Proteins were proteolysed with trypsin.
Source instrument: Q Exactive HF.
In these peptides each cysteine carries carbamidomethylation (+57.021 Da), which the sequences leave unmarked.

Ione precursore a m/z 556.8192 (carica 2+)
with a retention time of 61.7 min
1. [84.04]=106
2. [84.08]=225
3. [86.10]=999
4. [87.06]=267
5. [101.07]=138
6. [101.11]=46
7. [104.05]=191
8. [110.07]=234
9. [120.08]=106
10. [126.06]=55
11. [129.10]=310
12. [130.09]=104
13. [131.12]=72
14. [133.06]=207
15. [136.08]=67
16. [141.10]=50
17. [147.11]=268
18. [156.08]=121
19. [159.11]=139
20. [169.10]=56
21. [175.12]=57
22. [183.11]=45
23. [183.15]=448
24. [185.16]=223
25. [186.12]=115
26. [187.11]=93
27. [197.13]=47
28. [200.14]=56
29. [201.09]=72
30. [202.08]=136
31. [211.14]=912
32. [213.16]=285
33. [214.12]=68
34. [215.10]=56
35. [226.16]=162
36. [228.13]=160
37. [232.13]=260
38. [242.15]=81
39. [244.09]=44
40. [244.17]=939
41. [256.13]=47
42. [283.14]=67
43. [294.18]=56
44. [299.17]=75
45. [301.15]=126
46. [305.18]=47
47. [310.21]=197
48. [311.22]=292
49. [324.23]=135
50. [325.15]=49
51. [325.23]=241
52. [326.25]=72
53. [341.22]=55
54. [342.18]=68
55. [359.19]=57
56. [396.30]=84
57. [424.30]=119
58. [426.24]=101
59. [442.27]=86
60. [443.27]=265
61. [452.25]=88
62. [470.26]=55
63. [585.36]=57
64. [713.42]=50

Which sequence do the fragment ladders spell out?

Taking the precursor at m/z 556.8192 with its charge of 2+, we get a neutral mass of 1111.624 Da.

Here is the y series, read from the C-terminus and starting from water plus a proton (19.018):
y1 147.11: +128.09 = K
y2 244.17: +97.06 = P
y3 359.19: +115.02 = D
y5 585.36: +226.17 = possibly L/I + L/I
y6 713.42: +128.06 = Q
Taking the last y ion from MH+ leaves 399.21 = a stretch of undetermined residues

We read the b series from the N-terminus, starting from a proton (1.007):
b2 187.11: +186.10 = possibly S + V
b3 301.15: +114.04 = N

From b 301.15, y 713.42 and the neutral mass: 99.07 = V

Combined: <gap 186.10>NVQ<gap 226.17>DPK. These steps give only the mass of each gap.

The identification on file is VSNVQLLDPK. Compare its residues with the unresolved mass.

VS accounts for the 186.10 gap (calc. 186.100).
LL accounts for the 226.17 gap (calc. 226.168).
Whole peptide: calculated 1111.624 Da, measured 1111.624.

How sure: very high
Peak assignments:
| m/z | ion |
|---|---|
| 84.04 | imm Q-NH3 |
| 84.08 | imm K-NH3 |
| 86.10 | imm L/I |
| 87.06 | imm N |
| 101.07 | imm Q |
| 101.11 | imm K |
| 129.10 | y(1)-H2O |
| 130.09 | y(1)-NH3 |
| 147.11 | y(1) |
| 159.11 | a(2) |
| 169.10 | b(2)-H2O |
| 187.11 | b(2) |
| 226.16 | y(2)-H2O |
| 244.17 | y(2) |
| 283.14 | b(3)-H2O |
| 301.15 | b(3) |
| 341.22 | int VQL |
| 342.18 | int NVQ |
| 359.19 | y(3) |
| 470.26 | int QLLD |
| 585.36 | y(5) |
| 713.42 | y(6) |